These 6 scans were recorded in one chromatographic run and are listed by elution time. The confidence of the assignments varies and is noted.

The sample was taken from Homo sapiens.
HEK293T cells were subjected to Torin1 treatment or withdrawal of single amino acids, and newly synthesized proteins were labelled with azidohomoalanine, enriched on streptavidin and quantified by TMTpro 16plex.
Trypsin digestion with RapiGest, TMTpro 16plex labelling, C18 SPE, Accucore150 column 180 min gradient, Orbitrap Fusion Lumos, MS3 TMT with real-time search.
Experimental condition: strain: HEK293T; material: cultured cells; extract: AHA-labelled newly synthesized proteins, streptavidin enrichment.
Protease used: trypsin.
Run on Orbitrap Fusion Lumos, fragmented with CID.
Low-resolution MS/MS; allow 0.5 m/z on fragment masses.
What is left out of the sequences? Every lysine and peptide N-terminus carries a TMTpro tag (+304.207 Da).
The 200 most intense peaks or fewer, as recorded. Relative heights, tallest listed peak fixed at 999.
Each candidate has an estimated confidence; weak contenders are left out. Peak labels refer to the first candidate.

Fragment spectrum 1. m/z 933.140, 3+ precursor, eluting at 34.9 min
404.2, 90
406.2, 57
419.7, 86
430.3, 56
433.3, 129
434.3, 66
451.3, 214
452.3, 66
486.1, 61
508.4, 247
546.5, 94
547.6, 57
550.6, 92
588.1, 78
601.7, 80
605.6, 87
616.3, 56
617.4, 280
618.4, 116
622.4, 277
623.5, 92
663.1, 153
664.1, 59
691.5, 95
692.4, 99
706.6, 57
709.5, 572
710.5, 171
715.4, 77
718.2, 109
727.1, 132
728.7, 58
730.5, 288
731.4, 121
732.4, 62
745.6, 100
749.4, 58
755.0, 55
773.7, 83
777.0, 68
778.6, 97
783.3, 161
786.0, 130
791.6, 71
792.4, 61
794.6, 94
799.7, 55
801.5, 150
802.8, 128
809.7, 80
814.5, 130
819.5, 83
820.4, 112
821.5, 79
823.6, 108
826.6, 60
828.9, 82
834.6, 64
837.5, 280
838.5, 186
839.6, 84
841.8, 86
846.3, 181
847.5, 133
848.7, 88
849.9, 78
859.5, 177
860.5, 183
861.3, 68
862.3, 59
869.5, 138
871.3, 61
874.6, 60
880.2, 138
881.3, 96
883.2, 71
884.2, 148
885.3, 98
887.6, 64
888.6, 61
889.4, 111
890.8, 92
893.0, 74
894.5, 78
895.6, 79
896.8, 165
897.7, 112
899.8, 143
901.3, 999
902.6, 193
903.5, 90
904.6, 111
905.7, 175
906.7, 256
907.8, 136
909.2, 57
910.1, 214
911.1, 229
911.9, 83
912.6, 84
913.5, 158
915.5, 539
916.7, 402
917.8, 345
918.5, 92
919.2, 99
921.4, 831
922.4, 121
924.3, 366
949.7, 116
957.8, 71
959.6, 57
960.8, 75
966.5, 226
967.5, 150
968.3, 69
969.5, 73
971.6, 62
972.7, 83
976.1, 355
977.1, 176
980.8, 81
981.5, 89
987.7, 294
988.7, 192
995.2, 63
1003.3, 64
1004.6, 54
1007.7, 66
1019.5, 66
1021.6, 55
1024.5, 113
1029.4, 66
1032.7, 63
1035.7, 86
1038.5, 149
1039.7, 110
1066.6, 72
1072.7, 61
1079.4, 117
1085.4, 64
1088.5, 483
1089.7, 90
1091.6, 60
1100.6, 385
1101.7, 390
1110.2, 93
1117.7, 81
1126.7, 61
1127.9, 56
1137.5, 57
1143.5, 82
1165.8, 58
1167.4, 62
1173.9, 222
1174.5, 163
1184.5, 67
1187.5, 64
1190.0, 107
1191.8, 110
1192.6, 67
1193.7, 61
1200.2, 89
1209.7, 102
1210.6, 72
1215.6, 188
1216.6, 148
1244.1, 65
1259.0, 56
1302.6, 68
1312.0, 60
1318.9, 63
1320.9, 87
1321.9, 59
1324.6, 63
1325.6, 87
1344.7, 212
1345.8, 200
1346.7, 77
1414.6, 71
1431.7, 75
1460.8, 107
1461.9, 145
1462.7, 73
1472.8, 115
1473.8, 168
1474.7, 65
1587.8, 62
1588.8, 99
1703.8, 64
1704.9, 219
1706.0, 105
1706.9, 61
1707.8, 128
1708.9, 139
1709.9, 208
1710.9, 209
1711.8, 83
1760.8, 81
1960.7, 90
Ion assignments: 709.5 y4, 1088.5 b17^2, 1100.6 b7, 987.7 b6, 730.5 b4, 837.5 y5, 617.4 b3, 622.4 y3, 508.4 y2, 966.5 y6, 451.3 y1, 1344.7 b9, 1345.8 b9 isotope, 988.7 b6 isotope, 1215.6 b8, 838.5 y5 isotope, 859.5 b5, 710.5 y4 isotope, 1473.8 b10, 663.1 y10^2, 967.5 y6 isotope, 1216.6 b8 isotope, 433.3 b1, 731.4 b4 isotope, 618.4 b3 isotope, 823.6 b12^2, 1209.7 y9, 1588.8 b11, 546.5 b2, 623.5 y3 isotope, 819.5 y5-H2O, 1760.8 b13, 1210.6 y9 isotope, 452.3 y1 isotope, 1474.7 b10 isotope, 1324.6 y10, 1126.7 y18^2
Best candidate: QLALEQLDEQ[Deamidated]DGDAEQSNGK
Probability: 55%
Alternatives: QLALEQ[Deamidated]LDEQDGDAEQSNGK 20%; QLALEQLDEQDGDAEQSNGK isolated at M+1 10%; QLALEQLDEQDGDAEQ[Deamidated]SNGK 5%

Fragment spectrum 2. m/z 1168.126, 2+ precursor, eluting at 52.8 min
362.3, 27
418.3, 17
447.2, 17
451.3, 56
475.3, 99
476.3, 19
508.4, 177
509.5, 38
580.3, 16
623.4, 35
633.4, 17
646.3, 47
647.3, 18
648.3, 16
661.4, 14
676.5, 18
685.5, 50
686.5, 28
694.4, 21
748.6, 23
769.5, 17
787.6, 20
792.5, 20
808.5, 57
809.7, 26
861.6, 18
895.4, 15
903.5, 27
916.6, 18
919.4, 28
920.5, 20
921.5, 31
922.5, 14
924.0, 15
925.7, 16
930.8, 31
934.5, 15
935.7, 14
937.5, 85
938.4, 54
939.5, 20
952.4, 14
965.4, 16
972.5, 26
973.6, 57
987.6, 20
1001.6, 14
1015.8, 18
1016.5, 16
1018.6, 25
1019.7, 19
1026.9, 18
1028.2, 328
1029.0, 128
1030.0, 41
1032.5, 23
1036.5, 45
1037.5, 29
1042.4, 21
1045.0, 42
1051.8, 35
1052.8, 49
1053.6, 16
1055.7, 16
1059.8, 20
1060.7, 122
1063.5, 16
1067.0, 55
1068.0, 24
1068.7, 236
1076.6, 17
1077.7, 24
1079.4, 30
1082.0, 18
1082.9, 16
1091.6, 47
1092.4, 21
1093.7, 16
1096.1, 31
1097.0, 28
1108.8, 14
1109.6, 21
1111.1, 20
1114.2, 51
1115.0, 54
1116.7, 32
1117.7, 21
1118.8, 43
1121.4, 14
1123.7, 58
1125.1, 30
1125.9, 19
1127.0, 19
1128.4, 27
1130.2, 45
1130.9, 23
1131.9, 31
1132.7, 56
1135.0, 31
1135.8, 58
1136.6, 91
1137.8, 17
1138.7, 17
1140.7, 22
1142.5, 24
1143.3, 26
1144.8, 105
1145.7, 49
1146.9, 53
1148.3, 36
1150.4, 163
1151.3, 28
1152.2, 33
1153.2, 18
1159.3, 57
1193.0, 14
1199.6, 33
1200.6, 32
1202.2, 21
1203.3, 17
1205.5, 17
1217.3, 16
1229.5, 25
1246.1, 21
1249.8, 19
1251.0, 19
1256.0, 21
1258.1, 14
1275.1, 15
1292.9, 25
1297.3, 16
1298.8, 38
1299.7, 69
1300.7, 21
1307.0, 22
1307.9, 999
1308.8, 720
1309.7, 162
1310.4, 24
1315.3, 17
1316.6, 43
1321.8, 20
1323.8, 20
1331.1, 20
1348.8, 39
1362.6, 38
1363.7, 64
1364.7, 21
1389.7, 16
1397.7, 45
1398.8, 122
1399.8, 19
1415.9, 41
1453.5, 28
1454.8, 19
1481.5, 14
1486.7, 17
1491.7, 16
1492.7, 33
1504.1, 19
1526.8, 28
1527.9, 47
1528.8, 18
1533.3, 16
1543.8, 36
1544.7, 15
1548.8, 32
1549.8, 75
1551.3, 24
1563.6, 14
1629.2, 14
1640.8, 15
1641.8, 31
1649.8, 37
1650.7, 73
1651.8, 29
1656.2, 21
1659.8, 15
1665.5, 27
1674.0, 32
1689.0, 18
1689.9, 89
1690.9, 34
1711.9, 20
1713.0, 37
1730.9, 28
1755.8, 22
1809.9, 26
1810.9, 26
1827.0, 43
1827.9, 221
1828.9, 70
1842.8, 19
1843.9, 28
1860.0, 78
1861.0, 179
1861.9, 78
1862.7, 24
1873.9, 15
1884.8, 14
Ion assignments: 1827.9 b14, 1861.0 y14, 508.4 y2, 475.3 b2, 1861.9 y14 isotope, 1549.8 y11, 1650.7 y12, 1828.9 b14 isotope, 1363.7 y9, 1135.8 b8, 451.3 y1, 685.5 b4, 1397.7 b10, 509.5 y2 isotope, 1298.8 b9, 1713.0 b13, 623.4 y3, 1492.7 y10, 1641.8 b12, 921.5 y6-NH3, 1651.8 y12 isotope, 1037.5 y7, 1526.8 b11, 686.5 b4 isotope, 1843.9 y14-NH3, 362.3 b1, 1809.9 b14-H2O, 1364.7 y9 isotope, 694.4 y4, 476.3 b2 isotope, 922.5 y6-NH3 isotope
Best candidate: GLPLTGEYYVEN[Deamidated]ADGK
Probability: 75%
Alternatives: GLPLTGEYYVENADGK isolated at M+1 15%
A deamidated peptide is hard to tell from a heavier isotope of the unmodified one.

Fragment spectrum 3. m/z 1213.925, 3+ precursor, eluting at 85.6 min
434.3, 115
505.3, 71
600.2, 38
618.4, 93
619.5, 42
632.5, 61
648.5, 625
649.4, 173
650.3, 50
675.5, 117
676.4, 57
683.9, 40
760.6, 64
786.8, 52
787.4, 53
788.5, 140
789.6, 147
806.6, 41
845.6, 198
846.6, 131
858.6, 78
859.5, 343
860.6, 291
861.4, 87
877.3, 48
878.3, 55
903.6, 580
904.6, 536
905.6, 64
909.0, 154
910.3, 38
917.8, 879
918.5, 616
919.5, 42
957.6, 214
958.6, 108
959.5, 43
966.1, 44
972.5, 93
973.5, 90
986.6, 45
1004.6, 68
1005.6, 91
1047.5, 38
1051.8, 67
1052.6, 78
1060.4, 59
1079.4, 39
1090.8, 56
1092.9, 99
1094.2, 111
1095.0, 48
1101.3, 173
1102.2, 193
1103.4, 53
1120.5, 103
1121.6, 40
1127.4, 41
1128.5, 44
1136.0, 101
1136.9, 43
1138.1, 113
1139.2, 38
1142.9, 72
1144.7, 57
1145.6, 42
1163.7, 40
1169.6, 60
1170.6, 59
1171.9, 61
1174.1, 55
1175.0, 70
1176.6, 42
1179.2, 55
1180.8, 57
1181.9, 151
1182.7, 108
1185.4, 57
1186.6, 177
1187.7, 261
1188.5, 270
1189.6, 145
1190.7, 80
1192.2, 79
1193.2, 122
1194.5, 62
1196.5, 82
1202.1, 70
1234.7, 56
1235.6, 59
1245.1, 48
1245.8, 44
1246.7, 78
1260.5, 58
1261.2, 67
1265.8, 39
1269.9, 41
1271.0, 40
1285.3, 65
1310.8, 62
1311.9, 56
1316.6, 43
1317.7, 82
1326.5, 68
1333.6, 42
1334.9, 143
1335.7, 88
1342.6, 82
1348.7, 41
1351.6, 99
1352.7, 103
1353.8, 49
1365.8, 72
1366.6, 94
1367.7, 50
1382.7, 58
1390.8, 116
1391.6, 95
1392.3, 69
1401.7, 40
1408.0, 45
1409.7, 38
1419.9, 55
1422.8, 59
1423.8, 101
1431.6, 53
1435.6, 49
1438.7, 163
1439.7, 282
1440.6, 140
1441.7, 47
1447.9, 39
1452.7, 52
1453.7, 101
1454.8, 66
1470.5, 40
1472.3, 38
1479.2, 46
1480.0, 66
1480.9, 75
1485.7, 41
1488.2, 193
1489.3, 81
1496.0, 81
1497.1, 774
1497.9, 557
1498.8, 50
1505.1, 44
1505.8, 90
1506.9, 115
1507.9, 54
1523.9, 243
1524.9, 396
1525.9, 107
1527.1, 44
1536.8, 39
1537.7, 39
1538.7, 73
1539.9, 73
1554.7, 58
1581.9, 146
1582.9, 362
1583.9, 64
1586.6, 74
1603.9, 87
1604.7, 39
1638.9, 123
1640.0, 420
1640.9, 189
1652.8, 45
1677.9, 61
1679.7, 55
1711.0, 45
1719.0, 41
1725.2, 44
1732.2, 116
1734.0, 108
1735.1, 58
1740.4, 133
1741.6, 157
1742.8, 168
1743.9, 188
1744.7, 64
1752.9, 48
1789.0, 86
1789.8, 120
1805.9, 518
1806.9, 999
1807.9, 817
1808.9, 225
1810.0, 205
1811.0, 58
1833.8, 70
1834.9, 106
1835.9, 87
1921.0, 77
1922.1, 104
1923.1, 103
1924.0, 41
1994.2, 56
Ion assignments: 1806.9 a13, 917.8 b13^2, 1497.1 y27^2, 648.5 b3, 903.6 y17^2, 1805.9 y17, 859.5 y8, 1188.5 y11, 957.6 b6, 649.4 b3 isotope, 1438.7 y13, 1189.6 y11 isotope, 1334.9 b21^2, 434.3 b1, 1094.2 y20^2, 958.6 b6 isotope, 1834.9 b13, 1922.1 y18 isotope, 1352.7 y12 isotope, 1120.5 b7, 1453.7 b10, 1351.6 y12, 1366.6 b9, 972.5 y9, 1603.9 y29^2 or b27-H2O^2, 1835.9 b13 isotope, 858.6 b5, 1921.0 y18, 1454.8 b10 isotope, 632.5 y5, 1235.6 b8, 1367.7 b9 isotope, 1348.7 b9-H2O, 1121.6 b7 isotope
Best candidate: EVDPLVYN[Deamidated]MSHEDPGNVSYSEIGGLSEQIR
Probability: 70%
Alternatives: EVDPLVYNMSHEDPGNVSYSEIGGLSEQ[Deamidated]IR 20%
The fragments leave the site open.

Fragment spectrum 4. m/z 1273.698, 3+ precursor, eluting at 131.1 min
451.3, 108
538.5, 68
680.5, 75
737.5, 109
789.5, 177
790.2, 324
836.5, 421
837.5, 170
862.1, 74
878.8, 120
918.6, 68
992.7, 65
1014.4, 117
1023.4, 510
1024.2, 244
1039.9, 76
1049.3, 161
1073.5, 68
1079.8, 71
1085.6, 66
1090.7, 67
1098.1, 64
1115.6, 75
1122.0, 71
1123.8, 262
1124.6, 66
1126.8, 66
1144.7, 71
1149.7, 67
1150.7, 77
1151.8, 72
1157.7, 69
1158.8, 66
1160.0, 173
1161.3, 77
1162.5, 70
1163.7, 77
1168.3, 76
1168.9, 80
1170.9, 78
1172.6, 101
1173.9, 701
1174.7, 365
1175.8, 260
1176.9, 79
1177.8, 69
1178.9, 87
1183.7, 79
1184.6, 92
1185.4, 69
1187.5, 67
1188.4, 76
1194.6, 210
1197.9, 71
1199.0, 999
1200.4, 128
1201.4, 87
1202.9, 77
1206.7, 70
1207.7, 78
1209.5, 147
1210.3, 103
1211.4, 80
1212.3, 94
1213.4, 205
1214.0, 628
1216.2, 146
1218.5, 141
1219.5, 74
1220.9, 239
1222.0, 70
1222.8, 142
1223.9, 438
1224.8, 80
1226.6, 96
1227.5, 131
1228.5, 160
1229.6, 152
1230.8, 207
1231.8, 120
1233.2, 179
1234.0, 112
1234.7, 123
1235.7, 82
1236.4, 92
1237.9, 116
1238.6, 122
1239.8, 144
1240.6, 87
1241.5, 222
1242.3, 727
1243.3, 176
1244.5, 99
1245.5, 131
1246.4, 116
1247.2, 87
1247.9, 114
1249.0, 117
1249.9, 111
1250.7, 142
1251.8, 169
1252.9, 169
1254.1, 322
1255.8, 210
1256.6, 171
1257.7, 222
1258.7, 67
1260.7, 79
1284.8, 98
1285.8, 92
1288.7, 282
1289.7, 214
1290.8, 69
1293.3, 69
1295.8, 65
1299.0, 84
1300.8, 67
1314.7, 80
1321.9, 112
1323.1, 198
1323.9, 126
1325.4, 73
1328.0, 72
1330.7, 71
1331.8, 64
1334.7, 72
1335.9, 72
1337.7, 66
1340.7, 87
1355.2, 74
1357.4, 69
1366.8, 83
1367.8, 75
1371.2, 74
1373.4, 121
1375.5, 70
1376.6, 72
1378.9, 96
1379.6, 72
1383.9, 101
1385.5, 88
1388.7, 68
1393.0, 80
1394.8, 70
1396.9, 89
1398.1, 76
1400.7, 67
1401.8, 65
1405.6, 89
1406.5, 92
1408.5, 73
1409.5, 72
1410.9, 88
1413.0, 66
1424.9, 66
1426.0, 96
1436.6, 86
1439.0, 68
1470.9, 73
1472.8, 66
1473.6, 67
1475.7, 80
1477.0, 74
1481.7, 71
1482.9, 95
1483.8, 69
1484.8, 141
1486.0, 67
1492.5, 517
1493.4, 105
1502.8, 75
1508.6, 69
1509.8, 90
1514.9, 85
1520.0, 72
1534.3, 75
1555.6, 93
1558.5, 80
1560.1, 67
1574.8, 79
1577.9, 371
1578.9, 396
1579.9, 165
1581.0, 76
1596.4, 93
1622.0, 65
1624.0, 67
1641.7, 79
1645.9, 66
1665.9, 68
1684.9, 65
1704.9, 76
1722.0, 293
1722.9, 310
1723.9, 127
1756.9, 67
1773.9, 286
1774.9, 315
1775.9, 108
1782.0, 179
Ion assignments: 1173.9 y20^2, 1023.4 y17^2, 836.5 b5, 1578.9 y12 isotope, 1577.9 y12, 1774.9 b14 isotope, 1722.9 y14 isotope, 1722.0 y14, 1773.9 b14, 1288.7 b9, 1289.7 b9 isotope, 789.5 y12^2, 837.5 b5 isotope, 1049.3 b17^2, 451.3 y1, 1383.9 y10, 1284.8 y9, 1285.8 y9 isotope, 1366.8 y10-NH3, 1183.7 y8, 1704.9 y14-NH3, 538.5 y2, 1756.9 b14-NH3, 1473.6 b11 isotope, 1472.8 b11
Best candidate: TSEDVPQINPSTSLPLIGSPPVTSSQVMLSK isolated at M+1
Probability: 65%
Alternatives: TSEDVPQINPSTSLPLIGSPPVTSSQ[Deamidated]VMLSK 10%
A deamidated peptide is hard to tell from a heavier isotope of the unmodified one.

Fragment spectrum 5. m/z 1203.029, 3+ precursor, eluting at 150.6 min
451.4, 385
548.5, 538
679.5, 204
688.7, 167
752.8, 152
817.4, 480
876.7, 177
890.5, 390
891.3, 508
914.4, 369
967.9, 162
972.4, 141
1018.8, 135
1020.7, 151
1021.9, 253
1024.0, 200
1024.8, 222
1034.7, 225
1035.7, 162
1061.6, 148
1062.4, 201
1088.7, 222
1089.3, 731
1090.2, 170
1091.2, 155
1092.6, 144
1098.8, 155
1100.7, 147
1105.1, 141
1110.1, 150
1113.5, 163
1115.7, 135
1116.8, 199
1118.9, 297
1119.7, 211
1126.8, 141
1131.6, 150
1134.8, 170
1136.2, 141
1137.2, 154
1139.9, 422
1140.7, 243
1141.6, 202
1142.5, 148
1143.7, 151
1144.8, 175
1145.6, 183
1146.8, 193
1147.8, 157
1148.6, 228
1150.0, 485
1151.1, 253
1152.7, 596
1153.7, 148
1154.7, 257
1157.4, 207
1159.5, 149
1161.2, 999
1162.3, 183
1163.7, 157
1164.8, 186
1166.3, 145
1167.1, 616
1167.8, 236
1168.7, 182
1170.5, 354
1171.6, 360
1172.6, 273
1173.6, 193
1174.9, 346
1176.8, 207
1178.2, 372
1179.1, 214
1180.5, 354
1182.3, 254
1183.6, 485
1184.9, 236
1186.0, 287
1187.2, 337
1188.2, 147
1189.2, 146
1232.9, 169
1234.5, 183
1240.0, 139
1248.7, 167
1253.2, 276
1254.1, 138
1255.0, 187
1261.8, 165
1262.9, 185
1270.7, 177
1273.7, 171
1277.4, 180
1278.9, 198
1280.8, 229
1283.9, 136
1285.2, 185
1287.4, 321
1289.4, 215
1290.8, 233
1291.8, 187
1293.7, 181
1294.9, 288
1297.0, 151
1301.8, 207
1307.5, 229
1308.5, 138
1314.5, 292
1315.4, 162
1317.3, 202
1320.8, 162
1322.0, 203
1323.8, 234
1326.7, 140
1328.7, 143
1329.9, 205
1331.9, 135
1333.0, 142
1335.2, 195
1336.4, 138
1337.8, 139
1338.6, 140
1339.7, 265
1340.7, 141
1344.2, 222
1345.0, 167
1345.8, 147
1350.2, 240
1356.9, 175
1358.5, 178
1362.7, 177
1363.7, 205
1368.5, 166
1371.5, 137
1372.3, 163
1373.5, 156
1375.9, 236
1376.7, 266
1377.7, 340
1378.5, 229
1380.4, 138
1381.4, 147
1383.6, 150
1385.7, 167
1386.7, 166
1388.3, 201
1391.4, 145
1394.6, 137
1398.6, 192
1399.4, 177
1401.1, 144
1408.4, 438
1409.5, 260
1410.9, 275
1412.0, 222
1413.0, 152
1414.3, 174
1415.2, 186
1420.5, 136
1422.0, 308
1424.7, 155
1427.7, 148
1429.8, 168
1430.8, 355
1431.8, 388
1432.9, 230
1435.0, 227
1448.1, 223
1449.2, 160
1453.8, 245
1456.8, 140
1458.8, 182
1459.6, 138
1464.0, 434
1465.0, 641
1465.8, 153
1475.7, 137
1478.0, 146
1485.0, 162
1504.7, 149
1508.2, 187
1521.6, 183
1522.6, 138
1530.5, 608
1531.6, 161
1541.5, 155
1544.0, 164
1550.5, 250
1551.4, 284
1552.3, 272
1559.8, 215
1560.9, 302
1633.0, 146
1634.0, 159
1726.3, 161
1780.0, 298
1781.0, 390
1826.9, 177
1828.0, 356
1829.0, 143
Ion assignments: 1465.0 b20^2, 1530.5 b21^2, 548.5 y2, 1150.0 b5, 817.4 b9^2, 1408.4 b19^2, 1781.0 b10 isotope, 1431.8 y9, 451.4 y1, 914.4 y13^2, 1828.0 y13, 1560.9 y10, 1780.0 b10, 1151.1 b5 isotope, 1375.9 b7, 1432.9 y9 isotope, 1088.7 b14^2, 679.5 y3, 1116.8 y16^2, 1262.9 b6, 967.9 b12^2, 1634.0 b9 isotope, 1633.0 b9, 1829.0 y13 isotope
Best candidate: GIKNQLIEQFPGIEPWLN[Deamidated]QIMPK
Probability: 65%
Alternatives: GIKNQLIEQFPGIEPWLNQ[Deamidated]IMPK 10%; GIKN[Deamidated]QLIEQFPGIEPWLNQIMPK 5%

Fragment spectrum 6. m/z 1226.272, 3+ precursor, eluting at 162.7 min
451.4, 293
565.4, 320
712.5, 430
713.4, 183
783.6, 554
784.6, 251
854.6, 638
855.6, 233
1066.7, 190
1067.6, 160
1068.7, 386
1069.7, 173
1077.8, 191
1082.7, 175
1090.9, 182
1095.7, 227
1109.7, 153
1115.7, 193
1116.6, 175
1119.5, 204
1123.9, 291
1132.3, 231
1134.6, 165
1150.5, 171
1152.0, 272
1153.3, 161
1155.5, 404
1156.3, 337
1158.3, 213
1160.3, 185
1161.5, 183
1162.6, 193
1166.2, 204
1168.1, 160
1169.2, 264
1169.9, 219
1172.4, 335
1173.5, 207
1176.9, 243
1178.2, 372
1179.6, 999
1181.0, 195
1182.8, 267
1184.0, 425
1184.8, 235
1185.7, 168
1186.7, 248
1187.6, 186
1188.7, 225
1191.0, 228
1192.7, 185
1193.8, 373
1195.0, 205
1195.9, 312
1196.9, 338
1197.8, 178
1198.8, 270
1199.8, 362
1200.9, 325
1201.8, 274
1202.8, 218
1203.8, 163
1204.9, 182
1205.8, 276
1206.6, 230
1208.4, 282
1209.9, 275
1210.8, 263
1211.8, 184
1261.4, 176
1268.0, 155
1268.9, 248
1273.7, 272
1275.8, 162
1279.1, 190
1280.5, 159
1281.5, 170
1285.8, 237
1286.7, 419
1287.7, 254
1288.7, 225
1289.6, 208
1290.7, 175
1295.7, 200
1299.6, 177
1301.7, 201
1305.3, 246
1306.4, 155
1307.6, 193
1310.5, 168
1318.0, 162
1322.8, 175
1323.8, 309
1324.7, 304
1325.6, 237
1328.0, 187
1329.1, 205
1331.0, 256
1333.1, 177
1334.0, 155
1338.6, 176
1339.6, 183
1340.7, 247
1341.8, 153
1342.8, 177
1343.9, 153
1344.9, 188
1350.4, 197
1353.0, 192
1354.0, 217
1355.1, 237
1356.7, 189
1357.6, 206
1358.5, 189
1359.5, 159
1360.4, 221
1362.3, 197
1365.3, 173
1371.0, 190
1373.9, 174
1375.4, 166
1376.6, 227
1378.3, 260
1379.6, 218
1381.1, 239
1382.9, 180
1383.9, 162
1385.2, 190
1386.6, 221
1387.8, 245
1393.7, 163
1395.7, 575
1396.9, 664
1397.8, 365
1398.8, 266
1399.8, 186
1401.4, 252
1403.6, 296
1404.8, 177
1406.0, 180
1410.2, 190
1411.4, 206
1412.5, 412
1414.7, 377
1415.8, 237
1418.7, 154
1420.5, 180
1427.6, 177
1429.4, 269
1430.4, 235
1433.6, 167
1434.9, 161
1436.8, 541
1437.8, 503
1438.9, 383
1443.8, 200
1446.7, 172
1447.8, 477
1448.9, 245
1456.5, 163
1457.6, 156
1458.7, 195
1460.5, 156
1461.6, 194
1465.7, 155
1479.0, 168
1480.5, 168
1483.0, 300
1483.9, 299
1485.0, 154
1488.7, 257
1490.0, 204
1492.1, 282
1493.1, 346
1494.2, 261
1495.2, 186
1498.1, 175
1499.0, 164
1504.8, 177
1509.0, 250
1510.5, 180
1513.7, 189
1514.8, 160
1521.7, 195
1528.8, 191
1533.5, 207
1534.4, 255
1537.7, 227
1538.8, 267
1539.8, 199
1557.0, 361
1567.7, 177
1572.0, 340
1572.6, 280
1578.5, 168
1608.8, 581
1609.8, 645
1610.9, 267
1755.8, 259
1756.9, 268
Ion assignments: 1609.8 b12, 854.6 y5, 1608.8 y25^2, 783.6 y4, 1447.8 b23^2, 712.5 y3, 1286.7 y9, 1412.5 b22^2, 1068.7 y7, 1414.7 y10, 1199.8 y8, 1557.0 b25^2, 1200.9 y8 isotope, 565.4 y2, 451.4 y1, 1610.9 b12 isotope, 1538.8 b11, 1287.7 y9 isotope, 784.6 y4 isotope, 1305.3 b20^2, 1415.8 y10 isotope, 855.6 y5 isotope, 1132.3 b17^2, 1539.8 b11 isotope, 713.4 y3 isotope, 1082.7 b16^2, 1069.7 y7 isotope
Best candidate: VGTDM[Oxidation]LEEQ[Deamidated]ITAFEDYVQSMDVAAFNK
Probability: 60%
Alternatives: VGTDM[Oxidation]LEEQITAFEDYVQSMDVAAFNK isolated at M+1 20%
A deamidated peptide is hard to tell from a heavier isotope of the unmodified one.